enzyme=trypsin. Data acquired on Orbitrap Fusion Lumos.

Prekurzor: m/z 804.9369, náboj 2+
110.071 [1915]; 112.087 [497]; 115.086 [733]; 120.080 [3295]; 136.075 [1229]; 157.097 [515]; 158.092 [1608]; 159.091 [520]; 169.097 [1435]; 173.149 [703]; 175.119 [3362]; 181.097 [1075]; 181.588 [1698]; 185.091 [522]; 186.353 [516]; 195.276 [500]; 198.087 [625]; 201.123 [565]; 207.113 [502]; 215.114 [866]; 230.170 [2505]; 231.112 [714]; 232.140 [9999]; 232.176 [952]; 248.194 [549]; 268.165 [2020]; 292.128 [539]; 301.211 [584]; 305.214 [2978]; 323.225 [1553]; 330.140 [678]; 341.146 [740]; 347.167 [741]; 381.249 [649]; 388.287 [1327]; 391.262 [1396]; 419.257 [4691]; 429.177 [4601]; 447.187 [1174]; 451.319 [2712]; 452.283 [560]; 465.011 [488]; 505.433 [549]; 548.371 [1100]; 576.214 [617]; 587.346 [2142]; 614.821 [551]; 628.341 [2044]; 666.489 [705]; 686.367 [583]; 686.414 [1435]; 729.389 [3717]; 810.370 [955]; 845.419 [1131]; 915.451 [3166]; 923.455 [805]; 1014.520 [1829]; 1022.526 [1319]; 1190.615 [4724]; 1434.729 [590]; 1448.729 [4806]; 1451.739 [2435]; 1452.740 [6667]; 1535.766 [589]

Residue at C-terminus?
Arginine [R].

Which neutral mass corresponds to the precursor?
Neutral mass = 2 × (m/z − 1.00728) = 1607.859 Da.

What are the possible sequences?
  [+304.2071]-NPAVLSAASFDGR, 99%

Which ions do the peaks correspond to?
112.087 [imm R-NH3]; 120.080 [imm F]; 158.092 [y1-NH3+]; 175.119 [y1+]; 215.114 [y2-NH3+]; 232.140 [y2+]; 268.165 [internal PAV]; 305.214 [intact tag]; 330.140 [y3-NH3+]; 347.167 [y3+]; 381.249 [internal PAVL]; 391.262 [a1+]; 419.257 [b1+]; 587.346 [b3+]; 686.414 [b4+]; 810.370 [y8+]; 923.455 [y9+]; 1022.526 [y10+]; 1190.615 [y12+]

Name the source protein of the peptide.
Protein transport protein Sec31A (Sec31a, Q3UPL0), residues 315 to 327.